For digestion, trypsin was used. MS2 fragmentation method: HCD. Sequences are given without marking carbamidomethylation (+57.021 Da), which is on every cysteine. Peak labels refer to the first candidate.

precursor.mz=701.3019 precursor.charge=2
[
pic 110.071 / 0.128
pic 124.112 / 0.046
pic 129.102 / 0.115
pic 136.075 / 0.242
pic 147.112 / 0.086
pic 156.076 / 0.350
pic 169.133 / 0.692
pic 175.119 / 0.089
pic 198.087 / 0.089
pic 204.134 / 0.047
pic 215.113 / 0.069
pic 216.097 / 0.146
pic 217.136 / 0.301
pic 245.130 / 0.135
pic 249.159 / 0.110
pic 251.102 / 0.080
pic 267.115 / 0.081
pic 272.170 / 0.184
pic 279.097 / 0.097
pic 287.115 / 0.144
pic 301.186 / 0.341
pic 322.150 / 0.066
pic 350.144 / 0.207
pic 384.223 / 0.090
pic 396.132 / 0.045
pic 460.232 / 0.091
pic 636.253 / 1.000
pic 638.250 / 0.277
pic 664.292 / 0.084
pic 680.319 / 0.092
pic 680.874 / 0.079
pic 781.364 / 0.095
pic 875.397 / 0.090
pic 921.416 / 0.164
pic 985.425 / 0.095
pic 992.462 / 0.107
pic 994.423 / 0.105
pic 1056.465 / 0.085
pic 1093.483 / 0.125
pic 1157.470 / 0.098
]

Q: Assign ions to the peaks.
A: y11-NH3 2+ 636.253 | y3 301.186 | a2 217.136 | immonium Y 136.075 | b2 245.130 | y1-H2O 129.102 | y9 994.423 | y10 1157.470 | y4-CH4SO 384.223 | y1 147.112 | y6 664.292 | y2 204.134

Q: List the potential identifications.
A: LMYDNTSEM(ox)PGK, probability 0.99